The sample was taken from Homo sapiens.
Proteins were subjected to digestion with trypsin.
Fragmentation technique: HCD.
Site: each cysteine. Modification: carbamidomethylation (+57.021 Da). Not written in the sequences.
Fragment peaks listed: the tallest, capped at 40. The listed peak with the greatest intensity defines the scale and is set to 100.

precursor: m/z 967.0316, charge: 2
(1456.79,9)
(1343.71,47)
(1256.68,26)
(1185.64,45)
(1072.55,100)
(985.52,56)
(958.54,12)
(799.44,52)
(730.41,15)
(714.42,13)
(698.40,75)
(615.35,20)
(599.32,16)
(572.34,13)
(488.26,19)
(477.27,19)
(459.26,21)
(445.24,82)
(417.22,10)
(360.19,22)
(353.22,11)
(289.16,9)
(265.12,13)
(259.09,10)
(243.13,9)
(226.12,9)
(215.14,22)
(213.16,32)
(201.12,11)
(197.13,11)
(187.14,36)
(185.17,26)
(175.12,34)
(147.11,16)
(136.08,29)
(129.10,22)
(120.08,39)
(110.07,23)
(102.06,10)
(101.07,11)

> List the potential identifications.
VIYTLSALSWTPIAQNR - 0.99

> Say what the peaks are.
immonium Q = 101.07, immonium Y = 136.08, y1 = 175.12, a2 = 185.17, internal TL-CO = 187.14, internal TL-H2O = 197.13, internal LS = 201.12, b2 = 213.16, internal TL = 215.14, internal YT = 265.12, y2 = 289.16, y3 = 417.22, b4-H2O = 459.26, b4 = 477.27, y4 = 488.26, b5-H2O = 572.34, y6 = 698.40, b7-H2O = 730.41, y7 = 799.44, y8 = 985.52, y9 = 1072.55, y10 = 1185.64, y11 = 1256.68, y12 = 1343.71, y13 = 1456.79